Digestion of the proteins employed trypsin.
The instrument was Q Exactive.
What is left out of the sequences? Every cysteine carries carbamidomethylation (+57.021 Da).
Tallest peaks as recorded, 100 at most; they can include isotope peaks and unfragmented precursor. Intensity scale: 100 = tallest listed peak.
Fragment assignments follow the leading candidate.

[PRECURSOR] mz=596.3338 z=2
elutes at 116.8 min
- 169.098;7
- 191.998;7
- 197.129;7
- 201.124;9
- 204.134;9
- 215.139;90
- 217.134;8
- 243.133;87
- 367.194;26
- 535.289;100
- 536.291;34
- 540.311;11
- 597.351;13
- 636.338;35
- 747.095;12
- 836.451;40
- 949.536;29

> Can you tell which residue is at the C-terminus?
That is lysine (K).

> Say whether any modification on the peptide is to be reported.
No, none.

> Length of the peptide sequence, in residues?
The peptide is 11 residues long.

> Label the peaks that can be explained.
int PA = 169.10, int LS = 201.12, y2 = 204.13, a2 = 215.14, b2 = 243.13, y3 = 367.19, y5 = 535.29, y5 iso1 = 536.29, y6 = 636.34, y8 = 836.45, y9 = 949.54

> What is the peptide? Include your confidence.
LELSLTPAYGK
Match confidence: 0.99

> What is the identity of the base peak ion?
m/z 535.289 is labelled y5, which refers to the last 5 residues (PAYGK), charge 1+.

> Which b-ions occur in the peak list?
b2.

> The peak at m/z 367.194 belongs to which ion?
The peak at m/z 367.194 belongs to y3, i.e. the last 3 residues (YGK), charge 1+.

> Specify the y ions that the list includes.
y2, y3, y5, y6, y8 and y9.